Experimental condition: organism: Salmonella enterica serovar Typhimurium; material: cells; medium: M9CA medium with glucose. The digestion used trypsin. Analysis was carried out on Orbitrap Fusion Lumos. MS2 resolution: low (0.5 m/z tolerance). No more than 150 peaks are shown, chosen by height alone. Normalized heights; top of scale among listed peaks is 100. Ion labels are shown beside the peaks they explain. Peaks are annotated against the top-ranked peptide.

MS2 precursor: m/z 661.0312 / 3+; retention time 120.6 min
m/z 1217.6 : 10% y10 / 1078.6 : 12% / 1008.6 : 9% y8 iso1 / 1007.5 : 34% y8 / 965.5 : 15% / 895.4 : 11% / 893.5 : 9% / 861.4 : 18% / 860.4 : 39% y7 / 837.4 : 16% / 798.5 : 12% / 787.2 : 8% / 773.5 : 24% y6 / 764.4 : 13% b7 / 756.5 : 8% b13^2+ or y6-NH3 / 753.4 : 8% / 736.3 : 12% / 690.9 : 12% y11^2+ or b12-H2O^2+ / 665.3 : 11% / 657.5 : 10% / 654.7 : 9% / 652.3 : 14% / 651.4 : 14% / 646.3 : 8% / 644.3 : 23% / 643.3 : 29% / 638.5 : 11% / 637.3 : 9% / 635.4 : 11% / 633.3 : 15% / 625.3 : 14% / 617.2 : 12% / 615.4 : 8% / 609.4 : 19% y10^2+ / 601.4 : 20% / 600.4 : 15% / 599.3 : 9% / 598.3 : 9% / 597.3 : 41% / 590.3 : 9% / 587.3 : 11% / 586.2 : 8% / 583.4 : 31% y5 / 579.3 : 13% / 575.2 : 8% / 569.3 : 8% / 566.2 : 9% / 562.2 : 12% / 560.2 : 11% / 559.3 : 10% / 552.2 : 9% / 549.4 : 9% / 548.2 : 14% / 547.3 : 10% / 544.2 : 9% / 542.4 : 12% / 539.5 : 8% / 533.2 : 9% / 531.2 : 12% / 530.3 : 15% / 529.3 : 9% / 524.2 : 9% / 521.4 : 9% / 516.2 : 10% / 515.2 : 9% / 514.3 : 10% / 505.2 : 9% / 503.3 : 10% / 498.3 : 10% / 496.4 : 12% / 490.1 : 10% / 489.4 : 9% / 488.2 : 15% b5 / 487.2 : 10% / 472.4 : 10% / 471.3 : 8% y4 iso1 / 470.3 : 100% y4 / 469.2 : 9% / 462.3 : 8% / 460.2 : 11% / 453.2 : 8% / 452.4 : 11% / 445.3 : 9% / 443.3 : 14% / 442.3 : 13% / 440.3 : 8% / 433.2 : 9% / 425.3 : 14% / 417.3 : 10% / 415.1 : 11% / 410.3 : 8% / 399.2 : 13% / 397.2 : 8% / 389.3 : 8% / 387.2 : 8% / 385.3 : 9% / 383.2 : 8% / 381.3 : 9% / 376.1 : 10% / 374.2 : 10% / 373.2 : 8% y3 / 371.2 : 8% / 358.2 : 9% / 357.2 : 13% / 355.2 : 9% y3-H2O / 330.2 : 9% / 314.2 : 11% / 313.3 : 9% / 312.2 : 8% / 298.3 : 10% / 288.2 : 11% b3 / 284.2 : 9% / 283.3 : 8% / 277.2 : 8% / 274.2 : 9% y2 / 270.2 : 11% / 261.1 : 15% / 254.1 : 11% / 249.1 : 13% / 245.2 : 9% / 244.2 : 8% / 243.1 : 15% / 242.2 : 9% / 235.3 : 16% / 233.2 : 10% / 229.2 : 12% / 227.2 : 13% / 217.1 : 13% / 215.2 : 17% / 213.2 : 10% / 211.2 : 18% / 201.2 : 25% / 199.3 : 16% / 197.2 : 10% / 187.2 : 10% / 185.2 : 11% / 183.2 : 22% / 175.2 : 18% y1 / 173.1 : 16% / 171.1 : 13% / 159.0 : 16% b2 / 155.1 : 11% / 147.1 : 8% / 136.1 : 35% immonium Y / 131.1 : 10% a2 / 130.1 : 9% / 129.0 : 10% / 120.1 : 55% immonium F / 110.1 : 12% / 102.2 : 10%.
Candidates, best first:
* ASESLIYPLFSW(+3.99)LPVVR - fairly high, 85%
* none of these - very low, 15%
Modifications: oxidation to kynurenine on W12; Calculated monoisotopic mass: 1980.0720 Da; Mass error: -0.1 ppm; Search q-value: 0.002; Measured neutral mass: 1980.072 Da